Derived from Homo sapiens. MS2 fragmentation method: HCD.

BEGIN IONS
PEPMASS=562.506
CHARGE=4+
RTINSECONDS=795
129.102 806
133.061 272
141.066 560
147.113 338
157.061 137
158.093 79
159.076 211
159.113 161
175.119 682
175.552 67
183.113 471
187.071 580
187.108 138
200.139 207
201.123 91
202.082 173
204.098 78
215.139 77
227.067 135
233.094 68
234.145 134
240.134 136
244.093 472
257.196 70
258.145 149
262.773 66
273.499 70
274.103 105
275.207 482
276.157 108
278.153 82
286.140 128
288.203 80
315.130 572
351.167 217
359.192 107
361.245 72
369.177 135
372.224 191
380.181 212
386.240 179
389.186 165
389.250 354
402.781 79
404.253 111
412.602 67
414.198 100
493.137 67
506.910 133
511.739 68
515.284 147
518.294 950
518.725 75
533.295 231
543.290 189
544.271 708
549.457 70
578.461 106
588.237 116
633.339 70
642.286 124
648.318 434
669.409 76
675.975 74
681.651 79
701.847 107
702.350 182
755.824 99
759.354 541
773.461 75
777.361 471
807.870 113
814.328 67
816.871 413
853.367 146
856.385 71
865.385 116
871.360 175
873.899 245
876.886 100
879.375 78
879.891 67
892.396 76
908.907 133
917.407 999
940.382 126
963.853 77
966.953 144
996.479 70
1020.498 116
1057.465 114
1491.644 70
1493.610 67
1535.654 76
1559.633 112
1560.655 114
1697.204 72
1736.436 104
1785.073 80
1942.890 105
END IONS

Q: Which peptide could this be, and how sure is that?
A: ADQVSNDDRPEGSVEDEEKK
Match probability: 0.99
Next best: -

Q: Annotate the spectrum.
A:
ion	m/z
y1	147.113
y2	275.207
y3	404.253
y4	533.295
y5	648.318
y6	777.361
y6(2+)	389.186
y9	1020.498
y12(2+)	701.847
y13(2+)	759.354
y14(2+)	816.871
y15(2+)	873.899
y16(2+)	917.407
y17(2+)	966.953
b2	187.071
b3	315.130
b4	414.198
y1-H2O	129.102
y2-H2O	257.196
y3-H2O	386.240
y4-H2O	515.284
y4-H2O(2+)	258.145
y6-H2O(2+)	380.181
y14-H2O(2+)	807.870
y15-NH3(2+)	865.385
y16-NH3(2+)	908.907
a2	159.076
internal EGS	274.103
y12(2+) M+1	702.350

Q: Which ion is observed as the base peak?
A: It is y16(2+) at m/z 917.407: the last 16 residues (SNDDRPEGSVEDEEKK), charge 2+.

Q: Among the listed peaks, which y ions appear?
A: y1, y2, y3, y4, y5, y6, y9, y12, y13, y14, y15, y16 and y17.